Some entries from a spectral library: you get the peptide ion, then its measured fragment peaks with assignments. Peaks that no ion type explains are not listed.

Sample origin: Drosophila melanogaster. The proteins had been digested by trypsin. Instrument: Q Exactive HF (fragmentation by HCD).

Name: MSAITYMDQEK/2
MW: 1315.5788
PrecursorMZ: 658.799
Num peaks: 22
101.071 355 imm. Q
102.055 228 imm. E
104.053 535 imm. M
129.102 999 y1-H2O
130.087 289 y1-NH3
136.076 814 imm. Y
147.113 516 y1
191.085 165 a2
201.070 350 b2-H2O
219.080 213 b2
258.145 141 y2-H2O
272.106 781 b3-H2O
290.117 360 b3
386.204 138 y3-H2O
387.189 144 y3-NH3
404.215 143 y3
519.241 217 y4
650.279 243 y5
813.341 235 y6
914.391 559 y7
1027.478 118 y8
1185.536 132 y10
How sure: 0.99

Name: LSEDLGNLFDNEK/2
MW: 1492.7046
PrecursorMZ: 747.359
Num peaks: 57
102.055 337 imm. E
120.081 260 imm. F
129.102 244 y1-H2O
130.086 104 y1-NH3
147.113 222 y1
171.112 50 int(LG)
172.072 87 int(GN)
173.129 472 a2
183.113 365 b2-H2O
189.087 172 int(SE-CO)
199.072 175 int(SE-H2O)
200.139 66 int(NL-CO)
201.123 632 b2
216.098 49 int(NE-CO)
217.082 297 int(SE)
227.066 114 int(ED-H2O)
228.134 45 int(NL)
229.118 148 int(DL)
230.078 56 int(DN)
244.092 62 int(NE)
245.077 196 int(ED)
258.145 157 y2-H2O
261.158 44 int(LF)
276.155 99 y2
285.156 223 int(LGN)
312.155 185 b3-H2O
314.099 76 int(SED-H2O)
330.165 52 b3
332.109 742 int(SED)
340.151 72 int(EDL-H2O)
358.162 52 int(EDL)
359.119 47 int(DNE)
373.171 137 y3-NH3
377.146 51 int(FDN)
390.199 452 y3
417.197 86 a4
427.183 129 b4-H2O
445.193 367 b4
487.215 46 y4-H2O
488.199 95 y4-NH3
505.225 521 y4
634.284 45 y5-H2O
635.268 67 y5-NH3
652.294 646 y5
711.337 41 b7-H2O
712.318 50 b7-NH3
729.345 55 b7
765.378 326 y6
862.395 51 y7-NH3
879.422 219 y7
919.415 129 y8-NH3
936.442 999 y8
1032.506 48 y9-NH3
1049.527 278 y9
1164.554 254 y10
1293.598 121 y11
1380.630 146 y12
How sure: 0.99

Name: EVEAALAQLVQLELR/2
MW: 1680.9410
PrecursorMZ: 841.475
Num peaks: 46
101.071 300 imm. Q
102.055 306 a1
115.086 47 int(AA-CO)
143.081 39 int(AA)
157.133 42 int(AL-CO)
158.091 73 y1-NH3
175.118 342 y1
185.128 104 int(AL)
200.103 46 int(AQ)
200.138 178 int(VQ-CO)
201.086 330 int(EA)
201.123 468 a2
211.107 282 b2-H2O
228.134 87 int(VQ)
229.117 332 b2
242.149 50 int(QL)
256.165 86 int(AAL)
272.123 183 int(EAA)
288.202 279 y2
300.154 203 int(VEA)
313.186 77 int(LAQ)
340.149 243 b3-H2O
341.216 51 int(QLV)
358.162 200 b3
371.191 122 int(QLE)
385.208 41 int(EAAL)
411.185 322 b4-H2O
417.244 177 y3
429.195 175 b4
472.239 87 a5
482.222 203 b5-H2O
500.233 212 b5
530.326 120 y4
613.313 93 b6
641.355 91 y5-NH3
658.389 303 y5
666.334 47 b7-H2O
684.355 39 b7
757.457 481 y6
870.542 463 y7
981.569 81 y8-NH3
998.597 624 y8
1069.635 999 y9
1182.717 582 y10
1253.755 306 y11
1324.794 191 y12
How sure: 0.99

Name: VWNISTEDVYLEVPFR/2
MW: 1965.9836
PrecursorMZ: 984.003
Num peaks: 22
102.055 169 imm. E
120.081 999 imm. F
136.076 695 imm. Y
159.092 185 imm. W
175.119 387 y1
258.162 196 a2
286.155 621 b2
372.205 223 a3
400.198 725 b3
402.211 129 y3-NH3
419.241 498 y3
518.309 343 y4
647.348 133 y5
743.408 439 y6-NH3
760.428 99 y6
923.503 258 y7
1022.570 218 y8
1137.599 223 y9
1266.652 150 y10
1367.684 198 y11
1454.716 655 y12
1681.849 149 y14
How sure: 0.99

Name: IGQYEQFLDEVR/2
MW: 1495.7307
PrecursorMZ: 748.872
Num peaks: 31
101.071 982 imm. Q
102.055 220 imm. E
120.081 761 imm. F
136.076 999 imm. Y
143.118 109 a2
158.092 120 y1-NH3
171.113 265 b2
175.119 687 y1
186.087 350 int(GQ)
240.098 96 int(EQ-H2O)
258.107 87 int(EQ)
271.176 127 a3
274.187 447 y2
293.111 278 int(YE)
299.172 582 b3
349.149 98 int(GQY)
403.231 405 y3
421.170 120 int(QYE)
444.224 69 b4-H2O
445.206 89 b4-NH3
462.235 135 b4
518.257 340 y4
631.342 347 y5
654.816 119 y10-H2O++
778.411 594 y6
888.459 119 y7-H2O
889.446 245 y7-NH3
906.469 524 y7
1017.500 132 y8-H2O
1198.573 629 y9
1383.659 186 y11
How sure: 0.99

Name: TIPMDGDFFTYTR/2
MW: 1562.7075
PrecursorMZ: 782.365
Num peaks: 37
104.053 68 imm. M
120.081 424 imm. F
136.076 466 imm. Y
158.093 27 y1-NH3
175.119 184 y1
187.144 999 a2
201.106 848 int(PM-CO)
211.145 32 int(IP)
215.139 157 b2
229.100 270 int(PM)
247.075 27 int(MD)
259.141 36 y2-NH3
276.167 61 y2
288.084 37 int(DGD)
320.124 70 int(GDF)
344.128 226 int(PMD)
401.151 47 int(PMDG)
419.124 35 int(MDGD)
422.205 39 y3-NH3
439.230 88 y3
516.175 184 int(PMDGD)
523.251 27 y4-NH3
540.277 162 y4
666.287 34 y11-H2O++
670.318 35 y5-NH3
675.295 266 y11++
687.345 233 y5
816.407 32 y6-H2O
834.414 528 y6
949.443 97 y7
988.459 30 y8-H2O
1006.464 509 y8
1104.467 51 y9-NH3
1121.491 991 y9
1234.518 39 y10-H2O
1252.531 583 y10
1349.585 424 y11
How sure: 0.99